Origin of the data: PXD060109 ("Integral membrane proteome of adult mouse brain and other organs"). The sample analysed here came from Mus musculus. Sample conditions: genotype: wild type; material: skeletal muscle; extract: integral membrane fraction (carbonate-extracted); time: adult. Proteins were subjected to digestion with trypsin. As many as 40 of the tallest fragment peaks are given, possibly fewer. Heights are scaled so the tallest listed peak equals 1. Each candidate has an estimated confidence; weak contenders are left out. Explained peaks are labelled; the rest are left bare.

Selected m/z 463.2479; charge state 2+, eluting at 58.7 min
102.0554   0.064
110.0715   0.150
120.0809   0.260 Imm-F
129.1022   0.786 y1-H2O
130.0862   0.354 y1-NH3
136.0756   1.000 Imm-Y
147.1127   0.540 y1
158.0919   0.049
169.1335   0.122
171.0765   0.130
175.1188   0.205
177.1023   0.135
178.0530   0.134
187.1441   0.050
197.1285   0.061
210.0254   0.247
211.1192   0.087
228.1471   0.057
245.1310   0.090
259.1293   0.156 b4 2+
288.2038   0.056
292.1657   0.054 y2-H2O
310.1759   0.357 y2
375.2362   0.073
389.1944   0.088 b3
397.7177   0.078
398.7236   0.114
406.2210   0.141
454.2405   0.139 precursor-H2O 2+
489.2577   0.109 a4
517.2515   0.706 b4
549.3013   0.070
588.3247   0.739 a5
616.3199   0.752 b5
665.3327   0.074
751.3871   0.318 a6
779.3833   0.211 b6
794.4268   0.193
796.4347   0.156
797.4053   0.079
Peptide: (+27.99)-RGFQVYK (fair)
Precursor neutral mass: 924.481 Da